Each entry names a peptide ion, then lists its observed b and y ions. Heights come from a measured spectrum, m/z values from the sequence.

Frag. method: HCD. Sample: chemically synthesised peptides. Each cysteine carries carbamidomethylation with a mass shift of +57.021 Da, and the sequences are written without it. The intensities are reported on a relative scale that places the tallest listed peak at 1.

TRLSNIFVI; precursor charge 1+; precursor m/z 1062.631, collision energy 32
258.16 -> I=0.420 = b2
371.24 -> I=0.140 = b3
458.27 -> I=0.100 = b4
572.32 -> I=0.470 = b5
685.40 -> I=0.300 = b6
832.47 -> I=0.390 = b7
931.54 -> I=1.000 = b8
961.58 -> I=0.210 = y8

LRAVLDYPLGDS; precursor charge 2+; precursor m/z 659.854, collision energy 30
106.05 -> I=0.070 = y1
221.08 -> I=0.110 = y2
270.19 -> I=0.020 = b2
278.10 -> I=0.040 = y3
391.18 -> I=0.020 = y4
416.24 -> I=0.110 = b7^2+
440.30 -> I=0.070 = b4
464.77 -> I=0.120 = b8^2+
488.24 -> I=0.420 = y5
521.31 -> I=0.010 = b9^2+
553.38 -> I=0.080 = b5
607.33 -> I=0.010 = b11^2+
651.30 -> I=0.060 = y6
668.41 -> I=0.500 = b6
831.47 -> I=1.000 = b7
1041.61 -> I=0.270 = b9
1098.63 -> I=0.100 = b10
1213.66 -> I=0.020 = b11

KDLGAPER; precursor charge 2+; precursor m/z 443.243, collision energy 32
175.12 -> I=0.330 = y1
244.13 -> I=0.120 = b2
401.21 -> I=0.200 = y3
472.25 -> I=0.080 = y4
485.27 -> I=0.070 = b5
529.27 -> I=0.590 = y5
642.36 -> I=0.840 = y6
757.38 -> I=1.000 = y7